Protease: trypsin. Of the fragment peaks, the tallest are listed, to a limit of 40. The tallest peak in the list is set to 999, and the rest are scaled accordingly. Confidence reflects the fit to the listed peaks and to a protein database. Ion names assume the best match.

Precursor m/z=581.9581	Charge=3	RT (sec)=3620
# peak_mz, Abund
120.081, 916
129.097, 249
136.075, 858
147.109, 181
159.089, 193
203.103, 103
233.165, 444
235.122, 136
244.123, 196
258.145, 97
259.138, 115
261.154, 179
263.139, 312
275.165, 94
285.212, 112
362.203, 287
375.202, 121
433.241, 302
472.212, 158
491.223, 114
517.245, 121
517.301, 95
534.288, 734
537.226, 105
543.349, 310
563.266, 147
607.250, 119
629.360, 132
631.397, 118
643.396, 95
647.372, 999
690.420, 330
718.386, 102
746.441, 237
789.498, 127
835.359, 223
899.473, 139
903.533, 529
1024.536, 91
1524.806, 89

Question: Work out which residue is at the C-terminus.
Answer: Lysine, symbol K.

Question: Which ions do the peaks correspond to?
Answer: {"647.372": "y6", "120.081": "immonium F", "136.075": "immonium Y", "534.288": "y5", "263.139": "internal YV", "433.241": "y4", "362.203": "y3", "746.441": "y7", "835.359": "b7", "159.089": "immonium W", "629.360": "y6-H2O", "607.250": "b5", "258.145": "y2-NH3", "1024.536": "y9"}

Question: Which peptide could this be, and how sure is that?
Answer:
#1 FSEWGIDYVLTASQK [0.99]
Probably co-isolated: FLNVFPSLVK/2 at m/z 582.35, with b3 375.202, y5 543.349, y6 690.420, y8 903.533